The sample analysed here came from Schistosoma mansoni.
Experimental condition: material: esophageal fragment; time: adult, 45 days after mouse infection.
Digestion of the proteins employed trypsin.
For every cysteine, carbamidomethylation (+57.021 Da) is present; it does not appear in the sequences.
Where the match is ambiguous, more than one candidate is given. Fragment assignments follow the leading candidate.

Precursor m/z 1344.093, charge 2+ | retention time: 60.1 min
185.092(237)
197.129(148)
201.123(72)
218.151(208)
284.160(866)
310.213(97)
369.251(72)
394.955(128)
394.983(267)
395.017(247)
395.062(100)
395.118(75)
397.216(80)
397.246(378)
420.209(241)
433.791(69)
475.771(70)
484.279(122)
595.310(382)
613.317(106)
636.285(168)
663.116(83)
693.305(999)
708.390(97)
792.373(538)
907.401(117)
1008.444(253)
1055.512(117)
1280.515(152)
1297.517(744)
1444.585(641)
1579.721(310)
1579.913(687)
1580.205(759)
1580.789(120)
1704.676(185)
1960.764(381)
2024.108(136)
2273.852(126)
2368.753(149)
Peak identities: y2 = 218.151, y4 = 420.209, y6 = 636.285, y7 = 693.305, y8 = 792.373, y9 = 907.401, y10 = 1008.444, y12 = 1297.517, y13 = 1444.585, b2 = 185.092, b3 = 284.160, b4 = 397.246, b5 = 484.279, b6 = 613.317, y2-NH3 = 201.123, y12-NH3 = 1280.515, b6-H2O = 595.310, b7-H2O = 708.390, a4 = 369.251, int(PV) = 197.129, int(PVL) = 310.213
ID: SPVLSELGSNCVFCETDVGSESDAK
Match confidence: very high
PTMs: only the fixed ones | Share of listed intensity explained: 62% | Backbone bonds with an ion: 14 of 24 | Neutral mass: 2686.171 Da